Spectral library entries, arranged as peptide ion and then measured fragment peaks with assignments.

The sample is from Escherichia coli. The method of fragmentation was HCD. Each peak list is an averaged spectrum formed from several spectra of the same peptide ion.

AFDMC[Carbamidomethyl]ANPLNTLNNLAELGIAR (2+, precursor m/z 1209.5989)
ion at 175.119, 21 y1
ion at 183.150, 15 int PL-CO
ion at 211.145, 16 int PL
ion at 242.150, 8 int GIA
ion at 246.157, 17 y2
ion at 254.150, 8
ion at 334.141, 36 b3
ion at 346.119, 14 int C[Carbamidomethyl]AN
ion at 407.107, 8 int DMC[Carbamidomethyl]
ion at 416.263, 35 y4
ion at 529.348, 28 y5
ion at 658.394, 21 y6
ion at 696.247, 10 b6
ion at 729.430, 31 y7
ion at 765.269, 8
ion at 793.263, 11 b7-NH3
ion at 805.459, 9
ion at 810.291, 12 b7
ion at 811.418, 8
ion at 842.520, 13 y8
ion at 956.562, 18 y9
ion at 1028.571, 19
ion at 1070.598, 37 y10
ion at 1118.589, 8
ion at 1135.589, 8
ion at 1183.685, 27 y11
ion at 1192.594, 14
ion at 1193.621, 9
ion at 1276.158, 14
ion at 1284.731, 35 y12
ion at 1346.721, 27
ion at 1381.748, 11 y13-NH3
ion at 1398.778, 36 y13
ion at 1400.750, 17
ion at 1511.853, 9 y14
ion at 1591.891, 20 y15-NH3
ion at 1608.912, 100 y15
ion at 1620.810, 21
ion at 1722.953, 18 y16
ion at 1793.981, 10 y17
Posterior probability: 99%

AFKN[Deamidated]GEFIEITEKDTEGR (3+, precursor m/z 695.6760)
ion at 175.119, 20 y1
ion at 191.118, 47 a2
ion at 232.140, 28 y2
ion at 276.171, 16 int FK
ion at 302.097, 19 int N[Deamidated]GE
ion at 449.166, 25 int N[Deamidated]GEF
ion at 462.231, 42 b4
ion at 468.224, 18 y8++
ion at 524.768, 15 y9++
ion at 578.263, 12
ion at 580.304, 12
ion at 582.330, 30
ion at 589.285, 13 y10++
ion at 617.300, 20
ion at 622.972, 34 y16+++
ion at 645.831, 13 y11++
ion at 647.019, 36
ion at 653.023, 78
ion at 678.330, 22
ion at 689.720, 17
ion at 690.048, 34
ion at 690.374, 27
ion at 705.352, 38 y6
ion at 719.363, 17 y12++
ion at 770.410, 14
ion at 795.368, 16 b7
ion at 812.396, 41 b14++
ion at 819.386, 15
ion at 834.394, 35 y7
ion at 851.941, 23
ion at 852.418, 12
ion at 860.903, 12 y15-H2O++
ion at 869.909, 100 y15++
ion at 916.465, 22
ion at 933.956, 36 y16++
ion at 935.442, 86 y8
ion at 1037.490, 16 b9
ion at 1048.526, 43 y9
ion at 1177.567, 60 y10
ion at 1290.653, 17 y11
Posterior probability: 99%

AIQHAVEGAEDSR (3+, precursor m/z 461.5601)
ion at 101.071, 15 Q immonium
ion at 102.055, 56 E immonium
ion at 110.072, 28 H immonium
ion at 124.424, 23
ion at 124.434, 36
ion at 124.443, 24
ion at 124.454, 26
ion at 124.460, 21
ion at 133.043, 48
ion at 157.134, 68 a2
ion at 171.076, 24
ion at 175.119, 97 y1
ion at 178.064, 78
ion at 181.061, 28
ion at 198.087, 17
ion at 199.071, 25
ion at 249.098, 21
ion at 259.140, 22
ion at 262.151, 100 y2
ion at 272.070, 34
ion at 272.172, 20
ion at 287.135, 16
ion at 289.096, 67
ion at 304.162, 24
ion at 320.135, 18
ion at 329.091, 17
ion at 335.098, 18
ion at 346.118, 22
ion at 359.028, 72
ion at 375.198, 19 b7++
ion at 377.178, 26 y3
ion at 429.089, 39
ion at 443.134, 20
ion at 444.117, 22
ion at 444.220, 17
ion at 506.221, 33 y4
ion at 521.283, 26 b5
ion at 576.274, 30
ion at 634.279, 45 y6
ion at 763.321, 18 y7
Posterior probability: 99%